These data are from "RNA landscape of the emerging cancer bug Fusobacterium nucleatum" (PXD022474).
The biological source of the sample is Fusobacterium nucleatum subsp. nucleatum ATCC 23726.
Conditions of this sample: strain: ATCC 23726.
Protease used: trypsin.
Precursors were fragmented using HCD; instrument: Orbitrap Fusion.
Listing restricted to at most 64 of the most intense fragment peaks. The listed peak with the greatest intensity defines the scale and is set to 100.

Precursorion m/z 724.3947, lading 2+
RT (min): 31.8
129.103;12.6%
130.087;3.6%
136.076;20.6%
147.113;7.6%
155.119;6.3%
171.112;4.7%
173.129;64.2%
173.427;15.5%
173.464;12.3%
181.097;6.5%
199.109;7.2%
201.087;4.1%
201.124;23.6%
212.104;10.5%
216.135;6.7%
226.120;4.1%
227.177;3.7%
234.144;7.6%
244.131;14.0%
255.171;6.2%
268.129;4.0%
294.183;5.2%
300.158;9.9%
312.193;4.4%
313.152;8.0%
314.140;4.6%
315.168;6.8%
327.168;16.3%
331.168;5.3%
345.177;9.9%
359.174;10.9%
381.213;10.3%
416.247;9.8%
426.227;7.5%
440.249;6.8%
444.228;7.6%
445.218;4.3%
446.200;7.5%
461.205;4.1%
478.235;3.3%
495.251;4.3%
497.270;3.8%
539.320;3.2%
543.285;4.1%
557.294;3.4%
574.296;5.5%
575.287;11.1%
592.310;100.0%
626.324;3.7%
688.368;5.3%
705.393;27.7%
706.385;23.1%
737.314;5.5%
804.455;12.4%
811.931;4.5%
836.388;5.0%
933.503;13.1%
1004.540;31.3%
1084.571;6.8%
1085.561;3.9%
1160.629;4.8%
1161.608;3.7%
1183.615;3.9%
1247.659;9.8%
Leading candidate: SISGVAEVLPNFSK
Confidence: 0.99
PTMs: none
Monoisotopic mass: 1446.7718 Da
Precursor error: +2.1 ppm
Cleavages seen: 12 of 13
Protein: Outer membrane autotransporter barrel domain protein (HMPREF0397_1639, D5REK4)
Protein positions: 3020-3033
Interpreted peaks: {"y1": 147.113, "y2": 234.144, "y3": 381.213, "y4": 495.251, "y5": 592.310, "y6": 705.393, "y7": 804.455, "y8": 933.503, "y9": 1004.540, "y11": 1160.629, "y12": 1247.659, "b2": 201.124, "b4": 345.177, "y1-H2O": 129.103, "y1-NH3": 130.087, "y2-H2O": 216.135, "y4-NH3": 478.235, "y5-H2O": 574.296, "y5-NH3": 575.287, "y6-NH3": 688.368, "b4-H2O": 327.168, "b6-H2O": 497.270, "a2": 173.129, "VA internal": 171.112, "AE internal": 201.087, "PN internal": 212.104, "SGV-H2O internal": 226.120, "SGV internal": 244.131, "VAE internal": 300.158, "SGVA internal": 315.168, "PNFS internal": 446.200}